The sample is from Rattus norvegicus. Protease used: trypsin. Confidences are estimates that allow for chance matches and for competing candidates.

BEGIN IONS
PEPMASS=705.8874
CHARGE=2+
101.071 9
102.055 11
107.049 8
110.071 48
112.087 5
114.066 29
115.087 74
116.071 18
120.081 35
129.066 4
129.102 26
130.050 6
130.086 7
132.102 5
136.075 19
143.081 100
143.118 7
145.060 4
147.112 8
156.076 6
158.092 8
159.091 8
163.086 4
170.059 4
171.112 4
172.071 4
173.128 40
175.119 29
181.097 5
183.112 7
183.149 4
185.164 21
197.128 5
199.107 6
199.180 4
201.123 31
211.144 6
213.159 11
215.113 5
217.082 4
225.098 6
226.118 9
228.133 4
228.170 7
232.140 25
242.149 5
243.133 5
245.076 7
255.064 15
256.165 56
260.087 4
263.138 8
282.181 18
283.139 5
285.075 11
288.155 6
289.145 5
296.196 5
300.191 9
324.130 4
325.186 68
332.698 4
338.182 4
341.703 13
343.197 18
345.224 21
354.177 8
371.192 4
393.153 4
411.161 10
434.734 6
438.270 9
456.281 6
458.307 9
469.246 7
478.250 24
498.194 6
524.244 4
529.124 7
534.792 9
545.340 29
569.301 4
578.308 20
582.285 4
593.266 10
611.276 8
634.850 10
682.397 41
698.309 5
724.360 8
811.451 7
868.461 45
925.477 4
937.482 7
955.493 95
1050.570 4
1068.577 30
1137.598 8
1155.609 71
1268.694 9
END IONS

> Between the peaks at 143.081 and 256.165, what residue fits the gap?
For a gap of 113.084, the match is leucine or isoleucine (L/I), with residue mass 113.084.

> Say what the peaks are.
102.055: E immonium
110.071: H immonium
112.087: R-NH3 immonium
115.087: a1
143.081: b1
143.118: internal IG-CO
145.060: internal SG
158.092: y1-NH3
171.112: internal IG
173.128: internal IS-CO
175.119: y1
183.112: internal IS-H2O
201.123: internal IS
215.113: y2-NH3
225.098: internal HS
228.170: a2
232.140: y2
256.165: b2
288.155: internal SLS
324.130: internal GEH
325.186: b3-H2O
332.698: y6-H2O^2+
338.182: internal HSI
341.703: y6^2+
343.197: b3
345.224: y3
411.161: internal SGEH
434.734: y8^2+
438.270: b4-H2O
456.281: b4
458.307: y4
469.246: y9-H2O^2+
478.250: y9^2+
534.792: y10^2+
545.340: y5
569.301: y11-H2O^2+
578.308: y11^2+
634.850: y12^2+
682.397: y6
868.461: y8
937.482: y9-H2O
955.493: y9
1050.570: y10-H2O
1068.577: y10
1137.598: y11-H2O
1155.609: y11
1268.694: y12

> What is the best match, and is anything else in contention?
(carb)-VISLSGEHSIIGR [0.90]

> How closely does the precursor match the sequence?
theoretical_mz=705.8886; error=-1.7 ppm.

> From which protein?
Superoxide dismutase [Cu-Zn] (Sod1, P07632), residues 104 to 116; number of other genes with the same peptide: 1.